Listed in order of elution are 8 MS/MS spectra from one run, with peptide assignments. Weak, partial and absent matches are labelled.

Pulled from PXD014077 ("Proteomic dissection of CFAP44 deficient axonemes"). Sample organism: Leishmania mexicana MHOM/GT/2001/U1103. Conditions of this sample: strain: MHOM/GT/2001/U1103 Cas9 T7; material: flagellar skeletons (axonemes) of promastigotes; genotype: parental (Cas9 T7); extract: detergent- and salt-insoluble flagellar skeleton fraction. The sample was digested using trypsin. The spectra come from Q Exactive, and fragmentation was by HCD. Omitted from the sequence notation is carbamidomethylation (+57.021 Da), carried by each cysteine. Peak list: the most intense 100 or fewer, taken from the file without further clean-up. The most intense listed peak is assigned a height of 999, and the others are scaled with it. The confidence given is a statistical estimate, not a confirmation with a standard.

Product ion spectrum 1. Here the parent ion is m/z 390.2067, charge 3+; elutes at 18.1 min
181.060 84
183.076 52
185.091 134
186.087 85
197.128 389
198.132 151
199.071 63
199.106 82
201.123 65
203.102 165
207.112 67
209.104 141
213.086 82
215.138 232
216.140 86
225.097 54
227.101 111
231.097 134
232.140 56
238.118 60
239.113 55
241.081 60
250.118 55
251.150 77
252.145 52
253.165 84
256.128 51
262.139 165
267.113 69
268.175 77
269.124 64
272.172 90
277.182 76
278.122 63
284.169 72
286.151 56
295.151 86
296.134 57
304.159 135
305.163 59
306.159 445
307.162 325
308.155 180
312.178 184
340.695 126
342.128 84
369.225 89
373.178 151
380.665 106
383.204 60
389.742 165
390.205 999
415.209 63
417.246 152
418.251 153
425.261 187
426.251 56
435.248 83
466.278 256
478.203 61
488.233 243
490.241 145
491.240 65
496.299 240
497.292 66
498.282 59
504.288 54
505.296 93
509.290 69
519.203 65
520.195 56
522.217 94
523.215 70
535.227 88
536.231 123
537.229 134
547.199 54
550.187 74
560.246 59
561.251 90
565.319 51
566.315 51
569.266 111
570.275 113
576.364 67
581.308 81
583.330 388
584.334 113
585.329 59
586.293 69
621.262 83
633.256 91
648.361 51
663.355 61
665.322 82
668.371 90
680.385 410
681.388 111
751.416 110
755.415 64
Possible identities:
  ANTEAPSALHR picked at isotope +2, probability 99%
Formula: C48H79N17O17; Share of listed intensity explained: 22%; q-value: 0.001
Labelled peaks:
186.087: b2
238.118: internal APS-H2O
256.128: internal APS
269.124: b3-H2O
295.151: y2-NH3
312.178: y2
340.695: y6 2+
425.261: y3
488.233: b10-NH3 2+
496.299: y4
565.319: y5-H2O
583.330: y5
584.334: y5 isotope
663.355: y6-NH3
680.385: y6
681.388: y6 isotope
751.416: y7

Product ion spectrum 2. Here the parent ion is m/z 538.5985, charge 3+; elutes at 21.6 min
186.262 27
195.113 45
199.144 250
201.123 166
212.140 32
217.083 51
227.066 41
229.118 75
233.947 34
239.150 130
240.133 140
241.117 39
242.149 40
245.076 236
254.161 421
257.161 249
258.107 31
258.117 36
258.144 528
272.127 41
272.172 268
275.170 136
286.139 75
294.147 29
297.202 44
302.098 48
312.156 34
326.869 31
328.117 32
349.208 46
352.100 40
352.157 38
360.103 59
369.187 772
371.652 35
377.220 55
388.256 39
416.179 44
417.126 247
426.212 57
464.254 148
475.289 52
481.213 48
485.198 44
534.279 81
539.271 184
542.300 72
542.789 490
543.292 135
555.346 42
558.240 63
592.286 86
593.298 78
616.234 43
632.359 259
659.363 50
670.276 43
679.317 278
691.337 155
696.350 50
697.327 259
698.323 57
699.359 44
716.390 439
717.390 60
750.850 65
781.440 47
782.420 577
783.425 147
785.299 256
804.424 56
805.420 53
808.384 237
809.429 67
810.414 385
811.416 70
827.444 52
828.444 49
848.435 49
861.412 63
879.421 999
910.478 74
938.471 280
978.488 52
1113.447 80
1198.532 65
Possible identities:
  IGDEDPRN(+0.98)GPSSLQK, probability 80%
Labelled peaks:
257.161: y2-H2O
258.144: a3
275.170: y2
286.139: b3
388.256: y3
475.289: y4
534.279: y10-NH3 2+
542.789: y10 2+
543.292: y10 2+ isotope
659.363: y6
699.359: y7-NH3
716.390: y7
717.390: y7 isotope
750.850: y14 2+

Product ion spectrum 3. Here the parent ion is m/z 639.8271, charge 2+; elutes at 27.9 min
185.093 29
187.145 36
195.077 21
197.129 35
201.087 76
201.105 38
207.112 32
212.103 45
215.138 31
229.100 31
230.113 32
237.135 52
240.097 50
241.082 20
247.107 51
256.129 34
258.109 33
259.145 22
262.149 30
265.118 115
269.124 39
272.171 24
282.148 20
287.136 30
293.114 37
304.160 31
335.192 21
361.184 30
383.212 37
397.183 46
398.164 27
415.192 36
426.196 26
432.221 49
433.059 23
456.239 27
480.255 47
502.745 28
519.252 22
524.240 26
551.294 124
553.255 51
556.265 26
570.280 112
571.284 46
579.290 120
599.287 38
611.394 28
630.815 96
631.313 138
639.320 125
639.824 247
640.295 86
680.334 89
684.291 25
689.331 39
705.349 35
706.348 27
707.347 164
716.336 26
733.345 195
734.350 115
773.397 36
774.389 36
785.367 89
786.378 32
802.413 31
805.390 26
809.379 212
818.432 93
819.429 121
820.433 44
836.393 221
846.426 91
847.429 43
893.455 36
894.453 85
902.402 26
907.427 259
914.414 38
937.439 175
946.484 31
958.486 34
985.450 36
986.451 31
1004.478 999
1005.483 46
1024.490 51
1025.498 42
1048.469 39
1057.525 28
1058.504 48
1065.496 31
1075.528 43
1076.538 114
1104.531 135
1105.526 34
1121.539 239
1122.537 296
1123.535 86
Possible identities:
  RPMANYLQER picked at isotope +1, probability 99%
Formula: C54H88N18O16S; Share of listed intensity explained: 33%; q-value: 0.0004
Labelled peaks:
237.135: b2-NH3
287.136: y2-NH3
304.160: y2
415.192: y3-NH3
432.221: y3
456.239: b4
553.255: b5-NH3
570.280: b5
571.284: b5 isotope
630.815: p-NH3 2+
631.313: p-NH3 2+ isotope
705.349: a6
706.348: a6 isotope
733.345: b6
734.350: b6 isotope
805.390: y6-NH3
818.432: a7
819.429: a7 isotope
820.433: a7 2nd isotope
846.426: b7
847.429: b7 isotope
893.455: y7
894.453: y7 isotope
1024.490: y8
1025.498: y8 isotope
1104.531: y9-NH3
1105.526: y9-NH3 isotope
1121.539: y9
1122.537: y9 isotope
1123.535: y9 2nd isotope

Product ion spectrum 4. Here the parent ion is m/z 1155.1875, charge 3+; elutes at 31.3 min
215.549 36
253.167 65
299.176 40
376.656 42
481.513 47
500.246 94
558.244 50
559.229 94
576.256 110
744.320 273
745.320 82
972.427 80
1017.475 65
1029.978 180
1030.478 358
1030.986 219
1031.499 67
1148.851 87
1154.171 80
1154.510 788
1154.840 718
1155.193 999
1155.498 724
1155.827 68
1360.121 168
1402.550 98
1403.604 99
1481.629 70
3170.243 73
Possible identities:
  LRDDEDVEGEEDGRGAANEAGATGAGTAGIPCSGR picked at isotope +3, probability 50%
  LRDDEDVEGEEDGRGAAN(+0.98)EAGATGAGTAGIPCSGR picked at isotope +2, probability 10%
Deamidation and a 13C precursor both add about 1 Da.
Labelled peaks for the leading candidate:
253.167: b2-NH3
500.246: b4
558.244: y5-H2O
559.229: y5-NH3
576.256: y5
744.320: b6
745.320: b6 isotope
972.427: b8
1029.978: y23 2+
1030.478: y23 2+ isotope
1030.986: y23 2+ 2nd isotope
1402.550: b12

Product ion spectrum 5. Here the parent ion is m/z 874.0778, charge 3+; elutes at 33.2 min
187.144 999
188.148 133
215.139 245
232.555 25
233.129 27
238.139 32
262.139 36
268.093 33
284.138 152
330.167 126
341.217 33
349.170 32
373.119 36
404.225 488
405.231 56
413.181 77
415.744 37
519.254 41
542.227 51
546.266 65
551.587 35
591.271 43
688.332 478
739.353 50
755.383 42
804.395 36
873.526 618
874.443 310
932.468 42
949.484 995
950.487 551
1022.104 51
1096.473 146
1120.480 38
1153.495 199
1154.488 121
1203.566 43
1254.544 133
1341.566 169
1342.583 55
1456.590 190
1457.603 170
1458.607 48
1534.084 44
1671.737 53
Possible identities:
  TLDSTGPYTENYGRDPPHVDGTAR picked at isotope +1, probability 90%
Formula: C111H167N33O41; Share of listed intensity explained: 51%; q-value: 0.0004
Labelled peaks:
187.144: a2
188.148: a2 isotope
215.139: b2
330.167: b3
404.225: y4
405.231: y4 isotope
519.254: y5
546.266: internal PPHVD
755.383: y7
932.468: y9-NH3
949.484: y9
950.487: y9 isotope

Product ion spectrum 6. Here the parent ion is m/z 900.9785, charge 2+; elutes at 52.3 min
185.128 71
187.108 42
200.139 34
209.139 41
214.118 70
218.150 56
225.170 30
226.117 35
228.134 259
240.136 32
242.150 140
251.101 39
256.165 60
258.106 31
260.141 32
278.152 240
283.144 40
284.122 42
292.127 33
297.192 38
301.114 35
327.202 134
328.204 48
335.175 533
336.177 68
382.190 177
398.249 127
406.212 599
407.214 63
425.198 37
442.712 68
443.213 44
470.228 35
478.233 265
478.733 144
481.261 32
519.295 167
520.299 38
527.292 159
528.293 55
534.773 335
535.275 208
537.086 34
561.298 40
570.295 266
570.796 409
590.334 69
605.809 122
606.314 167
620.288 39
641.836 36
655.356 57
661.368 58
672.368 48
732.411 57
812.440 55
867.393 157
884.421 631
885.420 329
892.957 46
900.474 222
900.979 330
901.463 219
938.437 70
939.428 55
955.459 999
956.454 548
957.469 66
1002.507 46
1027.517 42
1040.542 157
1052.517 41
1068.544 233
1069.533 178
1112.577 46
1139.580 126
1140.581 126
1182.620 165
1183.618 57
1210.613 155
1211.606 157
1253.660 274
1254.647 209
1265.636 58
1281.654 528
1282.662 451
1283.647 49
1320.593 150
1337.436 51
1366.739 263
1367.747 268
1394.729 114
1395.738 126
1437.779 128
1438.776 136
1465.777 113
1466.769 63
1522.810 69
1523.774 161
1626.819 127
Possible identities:
  RIQEQNDAIAAAIAGMK picked at isotope +1, probability 99%
Formula: C75H130N24O25S; Share of listed intensity explained: 81%; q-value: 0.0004
Labelled peaks:
185.128: internal AI
214.118: internal AAA
242.150: internal IQ
256.165: internal AIA
260.141: y2-H2O
278.152: y2
301.114: internal NDA
327.202: internal AIAA
328.204: internal AIAA isotope
335.175: y3
336.177: y3 isotope
398.249: b3
406.212: y4
407.214: y4 isotope
478.233: b8 2+
478.733: b8 2+ isotope
519.295: y5
520.299: y5 isotope
527.292: b4
528.293: b4 isotope
534.773: b9 2+
535.275: b9 2+ isotope
570.295: b10 2+
570.796: b10 2+ isotope
590.334: y6
605.809: b11 2+
606.314: b11 2+ isotope
655.356: b5
661.368: y7
732.411: y8
867.393: b7-NH3
884.421: b7
885.420: b7 isotope
900.474: p 2+
900.979: p 2+ isotope
938.437: b8-NH3
955.459: b8
956.454: b8 isotope
1040.542: a9
1068.544: b9
1139.580: b10
1140.581: b10 isotope
1182.620: a11
1183.618: a11 isotope
1210.613: b11
1211.606: b11 isotope
1253.660: a12
1281.654: b12
1282.662: b12 isotope
1366.739: a13
1367.747: a13 isotope
1394.729: b13
1395.738: b13 isotope
1437.779: a14
1438.776: a14 isotope
1465.777: b14
1466.769: b14 isotope
1522.810: b15
1626.819: y16-NH3

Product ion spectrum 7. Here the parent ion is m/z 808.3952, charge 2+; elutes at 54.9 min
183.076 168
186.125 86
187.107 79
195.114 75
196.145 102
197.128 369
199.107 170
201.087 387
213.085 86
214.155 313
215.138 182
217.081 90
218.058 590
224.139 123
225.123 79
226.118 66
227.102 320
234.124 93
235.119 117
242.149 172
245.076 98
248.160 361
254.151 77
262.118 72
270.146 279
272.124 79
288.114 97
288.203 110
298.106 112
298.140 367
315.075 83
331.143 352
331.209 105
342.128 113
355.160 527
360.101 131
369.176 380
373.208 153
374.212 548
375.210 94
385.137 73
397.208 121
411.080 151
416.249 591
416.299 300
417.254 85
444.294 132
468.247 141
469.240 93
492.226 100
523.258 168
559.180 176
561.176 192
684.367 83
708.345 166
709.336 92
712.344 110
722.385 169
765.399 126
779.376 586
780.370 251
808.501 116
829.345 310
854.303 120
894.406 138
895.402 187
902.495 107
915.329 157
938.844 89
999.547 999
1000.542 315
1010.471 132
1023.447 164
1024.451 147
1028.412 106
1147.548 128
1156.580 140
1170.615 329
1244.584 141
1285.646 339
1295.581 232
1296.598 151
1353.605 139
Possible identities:
  CGLN(+0.98)GNPSLEEIVGR, probability 90%
Formula: C66H110N20O25S; Share of listed intensity explained: 20%
Labelled peaks:
218.058: b2
331.143: b3
331.209: y3
444.294: y4
684.367: y6-H2O
902.495: y8
999.547: y9
1000.542: y9 isotope
1170.615: y11
1285.646: y12

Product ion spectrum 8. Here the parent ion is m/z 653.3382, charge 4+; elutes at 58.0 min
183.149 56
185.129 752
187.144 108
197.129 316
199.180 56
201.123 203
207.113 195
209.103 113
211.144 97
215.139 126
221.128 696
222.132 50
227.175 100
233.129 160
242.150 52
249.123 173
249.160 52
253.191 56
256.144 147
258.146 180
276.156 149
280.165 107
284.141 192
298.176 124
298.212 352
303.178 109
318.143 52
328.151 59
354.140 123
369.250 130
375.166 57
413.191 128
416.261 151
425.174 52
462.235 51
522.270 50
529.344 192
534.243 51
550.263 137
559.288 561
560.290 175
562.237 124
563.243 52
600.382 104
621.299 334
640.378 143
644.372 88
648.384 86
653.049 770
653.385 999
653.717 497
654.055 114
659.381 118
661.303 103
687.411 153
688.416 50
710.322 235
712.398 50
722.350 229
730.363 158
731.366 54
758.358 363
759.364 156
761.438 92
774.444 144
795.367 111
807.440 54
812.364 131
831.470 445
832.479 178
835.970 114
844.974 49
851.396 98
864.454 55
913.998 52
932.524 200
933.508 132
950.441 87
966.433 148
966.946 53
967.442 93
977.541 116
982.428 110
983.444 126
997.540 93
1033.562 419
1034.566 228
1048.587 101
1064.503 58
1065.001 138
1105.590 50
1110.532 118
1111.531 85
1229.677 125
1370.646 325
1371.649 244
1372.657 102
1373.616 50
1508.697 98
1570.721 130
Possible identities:
  ALLALPVTDHAHPYKMEYPWEK picked at isotope +1, probability 99%
Formula: C123H181N29O32S; Share of listed intensity explained: 30%; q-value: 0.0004
Labelled peaks:
185.129: b2
258.146: y2-H2O
276.156: y2
280.165: internal PVT-H2O
298.176: internal PVT
298.212: b3
354.140: internal TDH
369.250: b4
462.235: y3
550.263: internal PVTDH
559.288: y4
560.290: y4 isotope
621.299: internal PVTDHA
722.350: y5
812.364: internal PYKMEY
851.396: y6
966.433: y15 2+
982.428: y7
1064.503: y17 2+
1065.001: y17 2+ isotope
1110.532: y8
1111.531: y8 isotope
1370.646: y10
1371.649: y10 isotope
1372.657: y10 2nd isotope